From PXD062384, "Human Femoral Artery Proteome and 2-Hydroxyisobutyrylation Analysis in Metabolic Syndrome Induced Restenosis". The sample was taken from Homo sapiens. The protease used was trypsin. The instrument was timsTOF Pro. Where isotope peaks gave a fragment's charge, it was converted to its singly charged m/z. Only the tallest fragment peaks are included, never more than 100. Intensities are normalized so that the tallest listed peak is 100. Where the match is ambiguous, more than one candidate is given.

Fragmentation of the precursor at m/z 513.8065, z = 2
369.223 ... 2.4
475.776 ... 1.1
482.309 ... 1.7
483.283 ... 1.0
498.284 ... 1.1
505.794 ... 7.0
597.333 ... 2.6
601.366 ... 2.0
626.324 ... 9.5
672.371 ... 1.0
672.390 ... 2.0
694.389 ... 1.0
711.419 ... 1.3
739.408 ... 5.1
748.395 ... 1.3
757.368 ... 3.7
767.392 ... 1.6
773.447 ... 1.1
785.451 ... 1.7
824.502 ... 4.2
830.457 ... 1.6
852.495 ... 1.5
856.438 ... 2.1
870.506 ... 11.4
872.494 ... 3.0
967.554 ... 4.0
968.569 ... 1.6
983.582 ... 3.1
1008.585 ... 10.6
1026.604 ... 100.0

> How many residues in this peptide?
9 residues in total.

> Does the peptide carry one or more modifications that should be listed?
No, none.

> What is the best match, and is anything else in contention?
RPTAAELLR
Estimated probability: 99%

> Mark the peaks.
601.366 y5 | 773.447 y7 | 870.506 y8 | 626.324 b6 | 739.408 b7 | 852.495 b8 | 824.502 a8 | 1026.604 prec

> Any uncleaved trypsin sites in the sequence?
None.

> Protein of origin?
Serine/threonine-protein kinase OSR1 (OXSR1, O95747), residues 279 to 287.